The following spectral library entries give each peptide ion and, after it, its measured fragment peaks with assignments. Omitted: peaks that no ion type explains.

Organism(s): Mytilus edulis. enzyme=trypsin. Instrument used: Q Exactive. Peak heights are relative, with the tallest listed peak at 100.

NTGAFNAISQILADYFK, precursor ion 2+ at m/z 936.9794
(129.10 24) <y1-H2O>
(136.08 71) <imm(Y)>
(147.11 19) <y1>
(199.07 11) <b2-NH3>
(216.10 100) <b2>
(273.12 53) <b3>
(294.18 15) <y2>
(299.17 13) <internal NAI>
(344.16 18) <b4>
(457.24 24) <y3>
(572.27 28) <y4>
(643.31 55) <y5>
(756.40 47) <y6>
(1084.57 72) <y9>
(1197.65 31) <y10>
(1268.68 32) <y11>
Match confidence: 99%